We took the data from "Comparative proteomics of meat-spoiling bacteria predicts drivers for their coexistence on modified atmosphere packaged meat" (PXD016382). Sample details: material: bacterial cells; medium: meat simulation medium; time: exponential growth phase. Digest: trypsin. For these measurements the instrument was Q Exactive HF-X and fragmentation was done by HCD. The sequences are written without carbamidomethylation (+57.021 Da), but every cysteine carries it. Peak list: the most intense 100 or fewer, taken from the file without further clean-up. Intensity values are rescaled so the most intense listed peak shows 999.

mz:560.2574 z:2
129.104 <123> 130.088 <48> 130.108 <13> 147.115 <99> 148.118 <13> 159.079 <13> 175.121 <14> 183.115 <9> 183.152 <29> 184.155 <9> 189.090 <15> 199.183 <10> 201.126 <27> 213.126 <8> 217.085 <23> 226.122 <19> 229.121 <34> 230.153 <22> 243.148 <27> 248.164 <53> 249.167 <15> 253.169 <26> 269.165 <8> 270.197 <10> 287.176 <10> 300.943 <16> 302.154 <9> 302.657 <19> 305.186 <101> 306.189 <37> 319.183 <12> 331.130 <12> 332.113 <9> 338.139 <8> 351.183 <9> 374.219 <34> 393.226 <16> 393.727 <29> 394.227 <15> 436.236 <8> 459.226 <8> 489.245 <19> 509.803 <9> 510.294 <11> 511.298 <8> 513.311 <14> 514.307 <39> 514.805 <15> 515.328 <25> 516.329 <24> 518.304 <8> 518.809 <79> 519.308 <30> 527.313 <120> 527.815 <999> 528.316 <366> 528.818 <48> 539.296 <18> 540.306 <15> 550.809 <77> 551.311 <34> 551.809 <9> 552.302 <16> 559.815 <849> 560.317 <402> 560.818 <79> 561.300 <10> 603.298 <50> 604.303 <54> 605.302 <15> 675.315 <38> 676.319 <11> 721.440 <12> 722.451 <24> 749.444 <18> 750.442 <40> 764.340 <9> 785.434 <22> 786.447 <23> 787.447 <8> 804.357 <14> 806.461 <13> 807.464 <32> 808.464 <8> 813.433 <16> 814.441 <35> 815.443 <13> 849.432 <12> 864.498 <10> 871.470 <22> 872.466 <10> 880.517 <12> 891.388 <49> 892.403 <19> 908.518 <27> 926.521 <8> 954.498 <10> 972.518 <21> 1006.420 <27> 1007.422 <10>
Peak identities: y1+ +R (175.12); y4+ +GAA (374.22); y5+ +N[Deamidated] (489.25); y7+ +DA (675.32); y8+ +E (804.36); y9+ +S (891.39); y10+ +D (1006.42); b2+ +LD (229.12); a2+ (201.13); y7+ isotope (676.32); y10+ isotope (1007.42)
Proposed peptides:
- LDSEDAN[Deamidated]GAAR	0.90
PTMs: deamidation on N7
Chemical formula: C43H70N14O21
Precursor mass error: +14.5 ppm
Share of listed intensity explained: 5%
Bond coverage: 7 of 10
Protein match: PepSY domain-containing protein (RAK27_13090, A0AAW9JVG5)
Protein positions: 129-139
Organism: Carnobacterium maltaromaticum
Measured neutral mass: 1118.500 Da